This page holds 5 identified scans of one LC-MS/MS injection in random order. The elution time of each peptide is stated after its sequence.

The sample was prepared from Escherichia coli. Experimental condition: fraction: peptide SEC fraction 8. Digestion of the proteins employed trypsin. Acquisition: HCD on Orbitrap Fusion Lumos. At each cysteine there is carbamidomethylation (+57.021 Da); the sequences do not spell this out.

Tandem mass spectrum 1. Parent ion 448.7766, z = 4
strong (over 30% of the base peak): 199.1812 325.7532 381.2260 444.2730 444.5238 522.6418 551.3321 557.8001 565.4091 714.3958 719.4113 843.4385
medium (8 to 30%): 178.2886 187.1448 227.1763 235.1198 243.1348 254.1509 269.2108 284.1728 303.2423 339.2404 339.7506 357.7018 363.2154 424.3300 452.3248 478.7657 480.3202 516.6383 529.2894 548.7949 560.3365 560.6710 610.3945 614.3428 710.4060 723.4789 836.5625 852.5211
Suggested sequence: LIKPLLGTLEYGLPHK 99%
Fragment matches:
199.1812  a(2)+
227.1763  b(2)+
235.1198  PH internal
243.1348  LE internal
284.1728  y(2)+
339.2404  IKP internal
339.7506  b(6)++
357.7018  y(6)++
363.2154  y(3)-H2O+
381.2260  y(3)+
424.3300  a(4)+
444.2730  p-H2O++++
444.5238  p-NH3++++
452.3248  b(4)+
478.7657  y(8)++
522.6418  y(14)+++
529.2894  y(9)++
548.7949  y(10)-H2O++
551.3321  y(5)+
557.8001  y(10)++
560.3365  y(15)+++
560.6710  y(15)+++ 13C
565.4091  b(5)+
614.3428  y(11)++
710.4060  y(13)-H2O++
714.3958  y(6)+
719.4113  y(13)++
836.5625  b(8)+
843.4385  y(7)+
Recorded at 54.3 min

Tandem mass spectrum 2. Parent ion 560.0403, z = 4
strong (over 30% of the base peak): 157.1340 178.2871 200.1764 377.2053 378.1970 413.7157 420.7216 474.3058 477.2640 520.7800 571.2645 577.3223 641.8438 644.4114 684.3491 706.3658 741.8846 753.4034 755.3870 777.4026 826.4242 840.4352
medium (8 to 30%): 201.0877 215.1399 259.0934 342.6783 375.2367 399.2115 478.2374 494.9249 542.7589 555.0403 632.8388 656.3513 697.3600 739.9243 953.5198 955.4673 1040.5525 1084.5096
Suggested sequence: HQSFALAAEELSLSPSAVSHR 99%
Fragment matches:
201.0877  AE internal
259.0934  EE internal
342.6783  b(6)++
377.2053  y(7)++
378.1970  b(7)++
399.2115  y(3)+
413.7157  b(8)++
420.7216  y(8)++
477.2640  y(9)++
478.2374  b(9)++
494.9249  y(14)+++
520.7800  y(10)++
542.7589  b(10)++
571.2645  b(5)+
577.3223  y(11)++
632.8388  y(12)-H2O++
641.8438  y(12)++
656.3513  y(6)+
684.3491  b(6)+
697.3600  y(13)-H2O++
706.3658  y(13)++
741.8846  y(14)++
753.4034  y(7)+
755.3870  b(7)+
777.4026  y(15)++
826.4242  b(8)+
840.4352  y(8)+
953.5198  y(9)+
955.4673  b(9)+
1040.5525  y(10)+
1084.5096  b(10)+
Recorded at 49.8 min

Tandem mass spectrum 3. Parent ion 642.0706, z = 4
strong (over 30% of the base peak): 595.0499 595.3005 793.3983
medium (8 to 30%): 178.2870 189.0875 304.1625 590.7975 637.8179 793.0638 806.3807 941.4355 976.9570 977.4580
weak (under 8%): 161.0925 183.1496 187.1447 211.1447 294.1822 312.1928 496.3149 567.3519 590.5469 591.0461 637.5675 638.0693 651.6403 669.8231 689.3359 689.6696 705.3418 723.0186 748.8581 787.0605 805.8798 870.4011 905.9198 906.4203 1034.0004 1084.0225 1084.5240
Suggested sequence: STPLTLAAAENSAFIHHTHFDER 99%
Fragment matches:
161.0925  a(2)+
189.0875  b(2)+
294.1822  TPL-H2O internal
304.1625  y(2)+
312.1928  TPL internal
496.3149  PLTLA internal
567.3519  PLTLAA internal
595.0499  y(21)++++
595.3005  y(21)++++ 13C
637.5675  p-H2O++++
637.8179  p-NH3++++
638.0693  p-NH3++++ 13C
651.6403  y(17)+++
669.8231  y(10)++
689.3359  y(18)+++
689.6696  y(18)+++ 13C
705.3418  y(11)++
723.0186  y(19)+++
748.8581  y(12)++
793.0638  y(21)+++
793.3983  y(21)+++ 13C
805.8798  y(13)++
806.3807  y(13)++ 13C
870.4011  y(14)++
905.9198  y(15)++
906.4203  y(15)++ 13C
976.9570  y(17)++
977.4580  y(17)++ 13C
1084.0225  y(19)++
1084.5240  y(19)++ 13C
Recorded at 47.4 min

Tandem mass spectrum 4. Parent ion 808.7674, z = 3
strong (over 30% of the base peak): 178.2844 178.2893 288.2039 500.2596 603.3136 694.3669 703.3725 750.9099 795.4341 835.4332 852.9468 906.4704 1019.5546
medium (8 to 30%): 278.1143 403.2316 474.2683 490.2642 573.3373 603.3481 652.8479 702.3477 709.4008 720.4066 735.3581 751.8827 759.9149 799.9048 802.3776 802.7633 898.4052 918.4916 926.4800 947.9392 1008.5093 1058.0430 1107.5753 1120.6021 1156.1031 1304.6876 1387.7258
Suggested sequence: IPVVSAVGHETDVTIADFVADLR 99%
Fragment matches:
288.2039  y(2)+
403.2316  y(3)+
474.2683  y(4)+
573.3373  y(5)+
603.3136  b(12)++
652.8479  b(13)++
694.3669  b(14)-H2O++
703.3725  b(14)++
720.4066  y(6)+
750.9099  b(15)-H2O++
759.9149  b(15)++
795.4341  b(16)++
802.7633  p-H2O+++
835.4332  y(7)+
852.9468  b(17)++
906.4704  y(8)+
926.4800  b(18)++
1008.5093  y(19)++
1019.5546  y(9)+
1058.0430  y(20)++
1107.5753  y(21)++
1120.6021  y(10)+
1156.1031  y(22)++
1304.6876  b(13)+
1387.7258  b(14)-H2O+
Recorded at 90.7 min

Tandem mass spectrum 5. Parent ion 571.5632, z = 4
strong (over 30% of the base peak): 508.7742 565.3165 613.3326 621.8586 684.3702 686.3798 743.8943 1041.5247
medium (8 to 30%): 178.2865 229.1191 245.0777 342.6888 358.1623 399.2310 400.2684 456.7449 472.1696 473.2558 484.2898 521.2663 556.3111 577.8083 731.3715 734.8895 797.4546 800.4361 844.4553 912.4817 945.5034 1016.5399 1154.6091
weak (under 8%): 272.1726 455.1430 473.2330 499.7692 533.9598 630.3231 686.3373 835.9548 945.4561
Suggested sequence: VRDIEALDELLATLTDDKPR 99%
Fragment matches:
229.1191  DI internal
245.0777  DE internal
272.1726  y(2)+
342.6888  b(6)++
358.1623  DIE internal
399.2310  b(7)++
400.2684  y(3)+
456.7449  b(8)++
473.2558  y(8)++
484.2898  b(4)+
499.7692  y(9)-H2O++
508.7742  y(9)++
521.2663  b(9)++
533.9598  y(14)+++
556.3111  y(10)-H2O++
565.3165  y(10)++
577.8083  b(10)++
613.3326  b(5)+
621.8586  y(11)++
630.3231  y(5)+
684.3702  b(6)+
686.3798  y(12)++
731.3715  y(6)+
734.8895  y(13)-H2O++
743.8943  y(13)++
797.4546  b(7)+
800.4361  y(14)++
835.9548  y(15)++
844.4553  y(7)+
912.4817  b(8)+
945.5034  y(8)+
1016.5399  y(9)+
1041.5247  b(9)+
1154.6091  b(10)+
Recorded at 85.1 min